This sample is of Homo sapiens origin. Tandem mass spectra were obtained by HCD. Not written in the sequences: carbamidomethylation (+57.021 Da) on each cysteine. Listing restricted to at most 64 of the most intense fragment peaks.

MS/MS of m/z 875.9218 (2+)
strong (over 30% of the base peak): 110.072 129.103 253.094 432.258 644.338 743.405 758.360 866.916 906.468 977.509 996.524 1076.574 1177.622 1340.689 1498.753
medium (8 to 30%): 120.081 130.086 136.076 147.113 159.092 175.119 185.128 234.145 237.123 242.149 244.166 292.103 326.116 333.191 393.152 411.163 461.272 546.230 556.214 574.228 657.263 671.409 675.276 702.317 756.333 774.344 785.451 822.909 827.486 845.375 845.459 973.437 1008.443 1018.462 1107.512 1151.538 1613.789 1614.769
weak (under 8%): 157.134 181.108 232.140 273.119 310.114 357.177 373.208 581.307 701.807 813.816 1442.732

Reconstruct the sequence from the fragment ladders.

With m/z 875.9218 and charge 2+, the precursor has a neutral mass of 1749.829 Da.

y-ion ladder, read starting at the C-terminus, from H2O plus a proton (19.018):
y1 175.119: +156.101 = R
y2 232.140: +57.021 = G
y3 333.191: +101.051 = T
y4 432.258: +99.067 = V
y6 644.338: +212.080 = a mass that would fit D + P
y7 743.405: +99.067 = V
y8 906.468: +163.063 = Y
y9 977.509: +71.041 = A
y10 1076.574: +99.065 = V
y11 1177.622: +101.048 = T
y12 1340.689: +163.067 = Y
y14 1498.753: +158.064 = a mass that would fit A + S, or G + T
y15 1613.789: +115.036 = D
MH+ - last y ion: 137.05 = H

We read the b series from the N-terminus, starting from a proton (1.007):
b2 253.094: +252.087 = a mass that would fit D + H
b3 310.114: +57.020 = G
b4 411.163: +101.049 = T
b5 574.228: +163.065 = Y
b6 675.276: +101.048 = T
b7 774.344: +99.068 = V
b8 845.375: +71.031 = A
b9 1008.443: +163.068 = Y
b10 1107.512: +99.069 = V

From these steps alone: HDGTYTVAYV<212.080>VTGR.

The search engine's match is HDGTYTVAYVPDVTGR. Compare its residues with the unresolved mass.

PD accounts for the 212.080 gap (calc. 212.080).
Whole peptide: calculated 1749.832 Da, measured 1749.829.

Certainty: 0.99
Peak assignments: 175.119 (y1); 232.140 (y2); 333.191 (y3); 432.258 (y4); 644.338 (y6); 743.405 (y7); 906.468 (y8); 977.509 (y9); 1076.574 (y10); 1177.622 (y11); 1340.689 (y12); 1498.753 (y14); 1613.789 (y15); 253.094 (b2); 310.114 (b3); 411.163 (b4); 574.228 (b5); 675.276 (b6); 774.344 (b7); 845.375 (b8); 1008.443 (b9); 1107.512 (b10); 292.103 (b3-H2O); 393.152 (b4-H2O); 556.214 (b5-H2O); 657.263 (b6-H2O); 756.333 (b7-H2O); 546.230 (a5); 866.916 (p-H2O^2); 110.072 (immonium H); 136.076 (immonium Y)